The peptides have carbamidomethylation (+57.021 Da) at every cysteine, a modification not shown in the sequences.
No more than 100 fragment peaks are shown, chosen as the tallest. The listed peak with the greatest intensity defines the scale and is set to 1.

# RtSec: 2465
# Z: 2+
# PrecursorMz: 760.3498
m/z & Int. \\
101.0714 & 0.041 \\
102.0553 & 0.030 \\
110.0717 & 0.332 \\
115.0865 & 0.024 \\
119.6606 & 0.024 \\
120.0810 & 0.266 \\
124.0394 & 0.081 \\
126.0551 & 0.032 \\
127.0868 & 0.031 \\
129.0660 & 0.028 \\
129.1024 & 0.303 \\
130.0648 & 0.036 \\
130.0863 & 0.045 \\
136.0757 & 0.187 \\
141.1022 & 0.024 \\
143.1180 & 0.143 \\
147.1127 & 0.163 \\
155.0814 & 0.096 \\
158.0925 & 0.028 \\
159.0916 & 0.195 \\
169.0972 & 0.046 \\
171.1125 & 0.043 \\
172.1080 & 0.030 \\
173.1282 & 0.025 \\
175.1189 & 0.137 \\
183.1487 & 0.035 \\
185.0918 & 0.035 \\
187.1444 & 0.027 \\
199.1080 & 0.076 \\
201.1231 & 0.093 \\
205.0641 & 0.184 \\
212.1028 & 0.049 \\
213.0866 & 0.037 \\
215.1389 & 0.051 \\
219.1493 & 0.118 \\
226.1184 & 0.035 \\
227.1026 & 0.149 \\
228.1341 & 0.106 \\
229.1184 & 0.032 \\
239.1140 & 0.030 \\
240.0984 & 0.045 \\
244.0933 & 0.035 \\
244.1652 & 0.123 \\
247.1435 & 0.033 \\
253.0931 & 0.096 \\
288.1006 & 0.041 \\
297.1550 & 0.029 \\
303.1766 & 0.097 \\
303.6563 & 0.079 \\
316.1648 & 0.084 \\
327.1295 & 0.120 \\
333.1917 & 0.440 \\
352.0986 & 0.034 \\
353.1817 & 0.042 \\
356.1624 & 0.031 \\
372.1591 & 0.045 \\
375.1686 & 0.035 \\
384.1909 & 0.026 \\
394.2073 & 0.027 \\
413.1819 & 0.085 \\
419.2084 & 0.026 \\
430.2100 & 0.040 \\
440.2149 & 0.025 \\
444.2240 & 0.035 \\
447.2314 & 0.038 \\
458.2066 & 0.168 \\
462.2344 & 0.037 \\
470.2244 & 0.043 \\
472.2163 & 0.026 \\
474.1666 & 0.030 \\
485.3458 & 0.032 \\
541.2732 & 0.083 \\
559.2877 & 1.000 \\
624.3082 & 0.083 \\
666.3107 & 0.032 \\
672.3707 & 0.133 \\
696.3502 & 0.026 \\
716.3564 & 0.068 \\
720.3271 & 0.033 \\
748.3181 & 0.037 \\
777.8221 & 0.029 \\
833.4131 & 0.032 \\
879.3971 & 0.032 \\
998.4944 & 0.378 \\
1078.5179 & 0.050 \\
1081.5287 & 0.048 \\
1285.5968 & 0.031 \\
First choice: GIGM[Oxidation]M[Oxidation]PNDIPEWK
Confidence in the match: very strong, 99%
Modifications: oxidation on M4 and oxidation on M5; Monoisotopic mass: 1518.6847 Da; Share of listed intensity explained: 50%; Bonds covered: 9 of 12
Marked peaks: 102.0553 [Imm-E], 129.1024 [y1-18], 130.0863 [y1-17], 143.1180 [a2], 147.1127 [y1], 159.0916 [Imm-W], 171.1125 [b2], 228.1341 [b3], 316.1648 [y2-17], 327.1295 [int PND], 333.1917 [y2], 352.0986 [int GM[Oxidation]M[Oxidation]], 375.1686 [b4], 413.1819 [int PEW], 440.2149 [int PNDI], 444.2240 [y3-18], 458.2066 [b5-64], 462.2344 [y3], 474.1666 [int M[Oxidation]PND], 541.2732 [y4-18], 559.2877 [y4], 666.3107 [int PNDIPE], 672.3707 [y5], 998.4944 [y8], 1081.5287 [y9-64]

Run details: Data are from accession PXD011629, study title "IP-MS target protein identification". The peptides result from digestion with trypsin. Ions fragmented via HCD.